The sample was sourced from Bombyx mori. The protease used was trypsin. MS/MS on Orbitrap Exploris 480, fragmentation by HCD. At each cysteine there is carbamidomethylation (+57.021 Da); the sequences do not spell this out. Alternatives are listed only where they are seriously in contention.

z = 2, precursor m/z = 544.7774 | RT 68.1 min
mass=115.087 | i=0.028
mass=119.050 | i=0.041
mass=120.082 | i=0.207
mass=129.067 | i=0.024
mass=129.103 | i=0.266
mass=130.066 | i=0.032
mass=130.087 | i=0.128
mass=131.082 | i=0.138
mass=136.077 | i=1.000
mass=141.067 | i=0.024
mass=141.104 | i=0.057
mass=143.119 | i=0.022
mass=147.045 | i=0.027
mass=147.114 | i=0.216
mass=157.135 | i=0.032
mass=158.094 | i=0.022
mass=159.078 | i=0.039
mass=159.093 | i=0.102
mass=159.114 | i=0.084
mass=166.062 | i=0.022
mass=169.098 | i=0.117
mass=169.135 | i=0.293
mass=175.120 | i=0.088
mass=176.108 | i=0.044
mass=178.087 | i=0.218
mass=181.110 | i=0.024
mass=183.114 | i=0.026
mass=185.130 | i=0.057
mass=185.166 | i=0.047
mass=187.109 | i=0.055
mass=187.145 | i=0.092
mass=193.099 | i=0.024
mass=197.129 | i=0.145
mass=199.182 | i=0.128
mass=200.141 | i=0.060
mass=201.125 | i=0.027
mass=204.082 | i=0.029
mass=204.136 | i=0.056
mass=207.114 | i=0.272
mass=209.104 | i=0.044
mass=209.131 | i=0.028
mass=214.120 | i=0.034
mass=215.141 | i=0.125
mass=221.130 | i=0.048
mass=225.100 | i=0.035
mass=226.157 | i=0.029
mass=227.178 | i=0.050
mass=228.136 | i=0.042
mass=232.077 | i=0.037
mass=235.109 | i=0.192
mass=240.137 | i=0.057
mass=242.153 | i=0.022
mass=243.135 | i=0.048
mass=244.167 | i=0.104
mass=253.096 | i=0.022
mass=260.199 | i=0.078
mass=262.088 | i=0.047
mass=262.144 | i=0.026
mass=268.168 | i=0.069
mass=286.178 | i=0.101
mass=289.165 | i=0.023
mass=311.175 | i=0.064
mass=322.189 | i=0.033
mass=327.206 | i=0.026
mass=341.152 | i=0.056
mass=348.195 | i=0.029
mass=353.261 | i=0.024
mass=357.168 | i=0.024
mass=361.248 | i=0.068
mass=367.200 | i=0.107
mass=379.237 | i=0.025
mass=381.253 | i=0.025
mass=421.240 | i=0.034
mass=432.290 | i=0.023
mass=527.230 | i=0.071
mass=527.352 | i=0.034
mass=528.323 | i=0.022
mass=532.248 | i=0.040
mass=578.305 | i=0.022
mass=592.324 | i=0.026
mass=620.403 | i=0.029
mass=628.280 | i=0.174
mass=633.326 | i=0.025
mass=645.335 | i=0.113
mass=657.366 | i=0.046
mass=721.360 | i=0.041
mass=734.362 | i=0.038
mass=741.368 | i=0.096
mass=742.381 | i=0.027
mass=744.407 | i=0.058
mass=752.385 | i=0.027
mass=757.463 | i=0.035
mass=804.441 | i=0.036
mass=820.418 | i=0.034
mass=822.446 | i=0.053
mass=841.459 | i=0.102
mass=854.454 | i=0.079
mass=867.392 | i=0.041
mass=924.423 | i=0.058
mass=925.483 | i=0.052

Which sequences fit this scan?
{"YALITCYGK": 0.99}

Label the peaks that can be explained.
- y1, 147.11
- y2, 204.14
- y3, 367.20
- y4, 527.23
- y5, 628.28
- y6, 741.37
- y7, 854.45
- y8, 925.48
- b2, 235.11
- b3, 348.20
- y1-H2O, 129.10
- y1-NH3, 130.09
- y2-NH3, 187.11
- b8-H2O, 924.42
- a2, 207.11
- imm Y, 136.08

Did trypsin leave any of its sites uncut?
None present.

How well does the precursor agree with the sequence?
Computed m/z 544.7759, giving +2.8 ppm error.

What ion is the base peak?
m/z 136.077 corresponds to imm Y, i.e. the immonium ion of tyrosine.